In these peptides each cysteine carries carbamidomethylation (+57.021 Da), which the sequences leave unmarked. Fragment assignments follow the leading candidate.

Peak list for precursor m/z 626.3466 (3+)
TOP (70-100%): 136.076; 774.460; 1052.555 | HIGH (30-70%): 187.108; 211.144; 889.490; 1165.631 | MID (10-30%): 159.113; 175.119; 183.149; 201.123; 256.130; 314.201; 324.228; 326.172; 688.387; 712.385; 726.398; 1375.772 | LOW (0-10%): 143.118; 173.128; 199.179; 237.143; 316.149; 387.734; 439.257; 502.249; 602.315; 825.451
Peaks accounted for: 175.12 [y1], 314.20 [y4^2+], 774.46 [y5], 387.73 [y5^2+], 889.49 [y6], 1052.56 [y7], 1165.63 [y8], 1375.77 [y10], 688.39 [y10^2+], 187.11 [b2], 502.25 [b5], 712.39 [b7], 256.13 [b3-H2O], 159.11 [a2], 173.13 [int(SL-CO)], 183.15 [int(PL-CO)], 201.12 [int(SL)], 211.14 [int(PL)], 316.15 [int(SLD)], 324.23 [int(PLL)], 326.17 [int(LDP)], 439.26 [int(LDPL)], 602.32 [int(PLLYD)], 136.08 [imm. Y]
Peptide candidates:
1) VSSLDPLLYDFPK[GG]LR (high, 99%)
Elemental formula: C87H137N21O25
Mass error: +4.5 ppm
Backbone bonds with an ion: 8 of 14
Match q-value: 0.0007
Observed mass: 1876.018 Da

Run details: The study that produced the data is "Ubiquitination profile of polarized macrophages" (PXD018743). Organism of origin: Mus musculus. Sample conditions: material: macrophages; treatment: lipopolysaccharide; extract: K-ε-GG ubiquitin remnant peptide enrichment. Digestion of the proteins employed trypsin. Data were collected with HCD fragmentation on Q Exactive.